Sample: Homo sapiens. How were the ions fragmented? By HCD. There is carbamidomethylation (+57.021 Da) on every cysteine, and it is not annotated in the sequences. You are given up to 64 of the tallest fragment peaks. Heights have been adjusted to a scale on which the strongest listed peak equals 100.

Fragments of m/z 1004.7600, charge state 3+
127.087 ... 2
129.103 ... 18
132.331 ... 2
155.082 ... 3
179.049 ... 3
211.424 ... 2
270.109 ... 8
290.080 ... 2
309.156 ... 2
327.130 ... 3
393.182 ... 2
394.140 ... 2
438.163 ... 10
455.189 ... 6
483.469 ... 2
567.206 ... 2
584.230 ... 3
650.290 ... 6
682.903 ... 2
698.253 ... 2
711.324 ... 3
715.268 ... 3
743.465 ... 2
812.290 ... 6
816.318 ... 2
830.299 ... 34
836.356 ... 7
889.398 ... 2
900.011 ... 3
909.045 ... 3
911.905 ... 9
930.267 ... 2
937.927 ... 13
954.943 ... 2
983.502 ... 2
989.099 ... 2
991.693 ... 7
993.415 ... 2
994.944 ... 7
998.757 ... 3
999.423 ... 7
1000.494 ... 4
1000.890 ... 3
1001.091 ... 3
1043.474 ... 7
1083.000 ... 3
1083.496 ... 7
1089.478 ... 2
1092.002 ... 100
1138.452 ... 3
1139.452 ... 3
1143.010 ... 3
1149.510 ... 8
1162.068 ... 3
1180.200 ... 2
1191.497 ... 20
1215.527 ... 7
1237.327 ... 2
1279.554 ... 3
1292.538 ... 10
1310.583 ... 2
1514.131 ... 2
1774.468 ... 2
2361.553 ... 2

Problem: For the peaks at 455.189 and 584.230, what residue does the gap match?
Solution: The observed gap, 129.041, agrees with the residue mass of glutamate (E), 129.043.

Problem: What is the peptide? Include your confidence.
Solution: GPDGQEMDPPNPEEVKTPEEGEKQSQC
Match confidence: 90%
Close rivals: none in contention

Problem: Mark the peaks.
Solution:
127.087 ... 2 a2
129.103 ... 18 none
132.331 ... 2 none
155.082 ... 3 b2
179.049 ... 3 y1
211.424 ... 2 none
270.109 ... 8 b3
290.080 ... 2 y2-NH3
309.156 ... 2 int(PPN)
327.130 ... 3 b4
393.182 ... 2 none
394.140 ... 2 y3
438.163 ... 10 b5-NH3
455.189 ... 6 b5
483.469 ... 2 none
567.206 ... 2 b6-NH3
584.230 ... 3 b6
650.290 ... 6 y5
682.903 ... 2 none
698.253 ... 2 none
711.324 ... 3 none
715.268 ... 3 b7
743.465 ... 2 none
812.290 ... 6 b8-H2O
816.318 ... 2 none
830.299 ... 34 b8
836.356 ... 7 y7
889.398 ... 2 y15++
900.011 ... 3 none
909.045 ... 3 none
911.905 ... 9 none
930.267 ... 2 none
937.927 ... 13 y16++
954.943 ... 2 none
983.502 ... 2 none
989.099 ... 2 none
991.693 ... 7 none
993.415 ... 2 none
994.944 ... 7 y17++
998.757 ... 3 prec-H2O+++
999.423 ... 7 none
1000.494 ... 4 none
1000.890 ... 3 none
1001.091 ... 3 none
1043.474 ... 7 y18++
1083.000 ... 3 y19-H2O++
1083.496 ... 7 y19-NH3++
1089.478 ... 2 none
1092.002 ... 100 y19++
1138.452 ... 3 b11
1139.452 ... 3 b11 13C
1143.010 ... 3 none
1149.510 ... 8 y20++
1162.068 ... 3 none
1180.200 ... 2 none
1191.497 ... 20 y10
1215.527 ... 7 none
1237.327 ... 2 none
1279.554 ... 3 y22++
1292.538 ... 10 y11
1310.583 ... 2 none
1514.131 ... 2 none
1774.468 ... 2 none
2361.553 ... 2 none